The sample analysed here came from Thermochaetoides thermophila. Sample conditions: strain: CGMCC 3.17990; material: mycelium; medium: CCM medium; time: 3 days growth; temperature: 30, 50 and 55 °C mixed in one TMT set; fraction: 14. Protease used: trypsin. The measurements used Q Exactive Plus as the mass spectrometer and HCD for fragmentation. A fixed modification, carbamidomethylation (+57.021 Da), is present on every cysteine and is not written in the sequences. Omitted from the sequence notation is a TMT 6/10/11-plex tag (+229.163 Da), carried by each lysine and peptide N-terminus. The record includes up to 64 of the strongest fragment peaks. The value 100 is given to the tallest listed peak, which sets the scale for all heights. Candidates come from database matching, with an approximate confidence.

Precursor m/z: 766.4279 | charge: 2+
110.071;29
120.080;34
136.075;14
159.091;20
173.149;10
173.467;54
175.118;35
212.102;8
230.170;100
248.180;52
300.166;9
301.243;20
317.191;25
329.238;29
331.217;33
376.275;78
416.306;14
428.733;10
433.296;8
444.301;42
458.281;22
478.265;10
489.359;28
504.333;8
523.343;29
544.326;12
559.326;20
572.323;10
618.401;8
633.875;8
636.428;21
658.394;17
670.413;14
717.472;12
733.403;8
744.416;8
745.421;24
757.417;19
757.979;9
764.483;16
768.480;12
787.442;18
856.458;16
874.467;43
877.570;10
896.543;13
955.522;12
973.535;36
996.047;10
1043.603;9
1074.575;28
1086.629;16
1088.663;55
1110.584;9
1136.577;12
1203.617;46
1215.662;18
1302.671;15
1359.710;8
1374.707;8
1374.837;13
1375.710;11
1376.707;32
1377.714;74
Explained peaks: 175.118 is y(1) | 230.170 is intact tag | 300.166 is y(3)-NH3 | 301.243 is a(1) | 317.191 is y(3) | 329.238 is b(1) | 428.733 is y(8)-H2O^2 | 458.281 is b(2) | 478.265 is y(9)-H2O^2 | 559.326 is b(3) | 658.394 is b(4) | 745.421 is y(7) | 757.417 is precursor-H2O^2 | 787.442 is b(5) | 856.458 is b(6)-H2O | 874.467 is b(6) | 955.522 is b(7)-H2O | 973.535 is b(7) | 1074.575 is y(10) | 1086.629 is b(8) | 1203.617 is y(11) | 1215.662 is b(9)
Leading candidate: VETVESVLEAAR (confidence 99%)
Modifications: only the fixed ones
Formula: C63[13C]4H115N16[15N]O23
Mass error: -2.9 ppm
Explained intensity: 39%
Cleavages seen: 10 of 11
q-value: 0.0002
Protein match: biotin synthase (CTHT_0019570, G0S341)
Residues: 102-113
Species: Chaetomium thermophilum
Another precursor seems to contribute: TLPNIQFLK (2+), giving 376.275 is y(1) | 444.301 is b(2) | 489.359 is y(2) | 636.428 is y(3) | 764.483 is y(4) | 768.480 is b(5) | 877.570 is y(5) | 1043.603 is b(7) | 1088.663 is y(7)